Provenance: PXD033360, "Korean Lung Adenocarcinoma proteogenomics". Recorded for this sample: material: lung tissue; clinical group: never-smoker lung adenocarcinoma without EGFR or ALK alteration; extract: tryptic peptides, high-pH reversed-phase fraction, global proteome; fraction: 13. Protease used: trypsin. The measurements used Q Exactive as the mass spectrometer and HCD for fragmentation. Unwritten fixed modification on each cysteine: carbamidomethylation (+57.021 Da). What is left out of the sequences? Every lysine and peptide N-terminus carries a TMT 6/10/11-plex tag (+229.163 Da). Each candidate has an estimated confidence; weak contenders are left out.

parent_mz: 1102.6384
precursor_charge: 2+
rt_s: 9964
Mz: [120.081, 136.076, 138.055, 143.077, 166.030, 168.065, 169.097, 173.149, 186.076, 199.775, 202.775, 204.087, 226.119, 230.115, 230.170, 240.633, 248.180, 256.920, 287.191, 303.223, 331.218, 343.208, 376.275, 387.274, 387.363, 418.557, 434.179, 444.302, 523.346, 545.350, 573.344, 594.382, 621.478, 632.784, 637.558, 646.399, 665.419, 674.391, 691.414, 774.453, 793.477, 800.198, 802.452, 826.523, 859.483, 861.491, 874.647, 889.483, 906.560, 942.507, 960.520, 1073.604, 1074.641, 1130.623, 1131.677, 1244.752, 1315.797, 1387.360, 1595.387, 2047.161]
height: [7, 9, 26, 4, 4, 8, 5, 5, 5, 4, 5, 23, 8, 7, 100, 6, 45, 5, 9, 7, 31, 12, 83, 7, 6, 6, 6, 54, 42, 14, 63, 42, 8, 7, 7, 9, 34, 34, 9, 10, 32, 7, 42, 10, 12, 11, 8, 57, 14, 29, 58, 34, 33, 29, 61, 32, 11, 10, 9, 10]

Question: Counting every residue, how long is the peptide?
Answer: The peptide is 17 residues long.

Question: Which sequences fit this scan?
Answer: TLETQSALGPALQAAFK
Probability correct: 0.99

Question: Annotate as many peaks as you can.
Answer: imm F at 120.08 | internal PA at 169.10 | internal GPA at 226.12 | internal TQ at 230.12 | tag ion at 230.17 | a1 at 303.22 | b1 at 331.22 | y1 at 376.28 | b2 at 444.30 | y2 at 523.35 | a3 at 545.35 | b3 at 573.34 | y3 at 594.38 | a4 at 646.40 | y4 at 665.42 | b4 at 674.39 | a5 at 774.45 | y5 at 793.48 | b5 at 802.45 | a6 at 861.49 | b6 at 889.48 | y6 at 906.56 | b7-H2O at 942.51 | b7 at 960.52 | b8 at 1073.60 | y8 at 1074.64 | b9 at 1130.62 | y9 at 1131.68 | y10 at 1244.75 | y11 at 1315.80

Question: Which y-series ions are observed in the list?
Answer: y1, y2, y3, y4, y5, y6, y8, y9, y10 and y11.

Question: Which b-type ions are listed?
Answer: b1, b2, b3, b4, b5, b6, b7, b8 and b9.

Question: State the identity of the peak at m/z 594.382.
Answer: m/z 594.382 = y3; the last 3 residues (AFK), charge 1+.

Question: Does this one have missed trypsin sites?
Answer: None were missed.